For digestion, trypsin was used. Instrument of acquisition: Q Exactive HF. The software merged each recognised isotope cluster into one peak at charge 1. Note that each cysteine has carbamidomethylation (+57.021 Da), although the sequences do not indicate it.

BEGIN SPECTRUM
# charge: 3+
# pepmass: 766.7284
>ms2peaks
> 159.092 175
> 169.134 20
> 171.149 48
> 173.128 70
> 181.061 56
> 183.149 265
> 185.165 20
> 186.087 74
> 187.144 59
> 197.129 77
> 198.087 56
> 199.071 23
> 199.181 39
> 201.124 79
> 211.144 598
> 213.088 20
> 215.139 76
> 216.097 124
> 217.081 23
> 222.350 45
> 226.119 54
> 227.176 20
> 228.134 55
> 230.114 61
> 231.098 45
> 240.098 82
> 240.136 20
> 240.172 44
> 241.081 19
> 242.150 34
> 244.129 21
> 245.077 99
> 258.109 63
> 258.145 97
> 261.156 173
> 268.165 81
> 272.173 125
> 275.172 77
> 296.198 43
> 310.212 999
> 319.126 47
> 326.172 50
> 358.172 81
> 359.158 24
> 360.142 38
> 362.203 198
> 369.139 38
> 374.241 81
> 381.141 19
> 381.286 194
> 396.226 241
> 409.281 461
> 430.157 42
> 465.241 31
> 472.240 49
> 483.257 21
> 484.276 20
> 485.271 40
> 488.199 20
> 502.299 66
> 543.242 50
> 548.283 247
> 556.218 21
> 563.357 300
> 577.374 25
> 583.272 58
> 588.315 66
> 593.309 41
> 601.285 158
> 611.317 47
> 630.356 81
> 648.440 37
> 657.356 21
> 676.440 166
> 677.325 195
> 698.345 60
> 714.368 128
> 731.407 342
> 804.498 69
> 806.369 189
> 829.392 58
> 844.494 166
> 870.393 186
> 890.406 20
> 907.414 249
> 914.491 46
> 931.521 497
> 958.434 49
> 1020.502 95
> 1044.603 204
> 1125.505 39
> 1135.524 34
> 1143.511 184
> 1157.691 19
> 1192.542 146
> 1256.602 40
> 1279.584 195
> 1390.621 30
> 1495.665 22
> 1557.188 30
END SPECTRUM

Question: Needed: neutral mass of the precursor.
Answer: 2297.163 Da; that is (m/z − 1.00728) times 3.

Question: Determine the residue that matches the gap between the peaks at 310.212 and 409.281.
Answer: The difference is 99.069, which corresponds to valine (V), residue mass 99.068.

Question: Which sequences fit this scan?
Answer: PLVVPGIQSQSGDLTEEWTNK
How sure: 99%
Could also be: nothing close

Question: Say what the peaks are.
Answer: 261.156 (y2 +NK); 362.203 (y3 +T); 548.283 (y4 +W); 677.325 (y5 +E); 806.369 (y6 +E); 907.414 (y7 +T); 1020.502 (y8 +L); 1135.524 (y9 +D); 1192.542 (y10 +G); 1279.584 (y11 +S); 211.144 (b2 +PL); 310.212 (b3 +V); 409.281 (b4 +V); 563.357 (b6 +PG); 676.440 (b7 +I); 804.498 (b8 +Q); 244.129 (y2-NH3); 1390.621 (y12-NH3); 183.149 (a2); 381.286 (a4); 648.440 (a7); 169.134 (VP-CO internal); 187.144 (LT-CO internal); 197.129 (VP internal); 198.087 (QS-H2O internal); 213.088 (TE-H2O internal); 215.139 (LT internal); 216.097 (QS internal); 231.098 (TE internal); 242.150 (IQ internal); 268.165 (PGI internal); 296.198 (VVP internal); 360.142 (TEE internal); 396.226 (PGIQ internal); 483.257 (PGIQS internal); 611.317 (PGIQSQ internal); 159.092 (immonium W)

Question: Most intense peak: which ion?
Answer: The ion at m/z 310.212 is b3, corresponding to the first 3 residues (PLV), charge 1+.

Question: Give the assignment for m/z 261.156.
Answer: The peak at m/z 261.156 belongs to y2, i.e. the last 2 residues (NK), charge 1+.

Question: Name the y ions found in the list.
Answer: y2, y3, y4, y5, y6, y7, y8, y9, y10 and y11.